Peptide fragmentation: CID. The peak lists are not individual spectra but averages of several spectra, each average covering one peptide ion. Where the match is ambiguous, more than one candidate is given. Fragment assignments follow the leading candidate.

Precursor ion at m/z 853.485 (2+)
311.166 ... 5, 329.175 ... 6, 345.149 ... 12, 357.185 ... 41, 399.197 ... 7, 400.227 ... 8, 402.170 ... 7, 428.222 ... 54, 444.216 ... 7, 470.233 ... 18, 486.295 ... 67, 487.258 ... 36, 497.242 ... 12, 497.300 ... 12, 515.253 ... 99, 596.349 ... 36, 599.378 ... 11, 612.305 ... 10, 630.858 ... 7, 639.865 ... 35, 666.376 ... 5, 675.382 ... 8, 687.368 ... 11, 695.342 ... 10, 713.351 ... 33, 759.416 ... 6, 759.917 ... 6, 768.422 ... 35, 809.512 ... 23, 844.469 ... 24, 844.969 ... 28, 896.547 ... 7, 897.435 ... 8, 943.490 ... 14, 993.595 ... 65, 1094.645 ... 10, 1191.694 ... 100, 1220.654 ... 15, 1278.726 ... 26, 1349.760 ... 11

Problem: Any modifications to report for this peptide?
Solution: Modifications to report: none.

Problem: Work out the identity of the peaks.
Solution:
mz,ion
345.149,int. WAS
357.185,b(3)
400.227,a(4)
428.222,b(4)
486.295,y(4)
487.258,a(5)
497.242,b(5)-H2O
497.300,y(9)^2
515.253,b(5)
596.349,y(11)^2
599.378,y(5)
612.305,b(6)
630.858,y(12)-H2O^2
639.865,y(12)^2
666.376,y(13)-H2O^2
675.382,y(13)^2
695.342,b(7)-H2O
713.351,b(7)
759.416,y(14)-H2O^2
759.917,y(14)-H2O^2+i
768.422,y(14)^2
809.512,y(7)
844.469,precursor-H2O^2
844.969,precursor-H2O^2+i
896.547,y(8)
897.435,b(9)
993.595,y(9)
1094.645,y(10)
1191.694,y(11)
1220.654,b(12)
1278.726,y(12)
1349.760,y(13)

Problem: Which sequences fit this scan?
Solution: GIWASPTPSPLLPTLR
Assignment confidence: almost certain
Could also be: nothing close

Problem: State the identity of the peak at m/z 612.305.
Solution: The ion b(6) gives the peak at m/z 612.305; it corresponds to the first 6 residues (GIWASP), charge 1+.

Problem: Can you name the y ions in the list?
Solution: y4, y5, y7, y8, y9, y10, y11, y12, y13 and y14.

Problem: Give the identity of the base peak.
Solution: At m/z 1191.694: y(11), corresponding to the last 11 residues (PTPSPLLPTLR), charge 1+.

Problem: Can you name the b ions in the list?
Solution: b3, b4, b5, b6, b7, b9 and b12.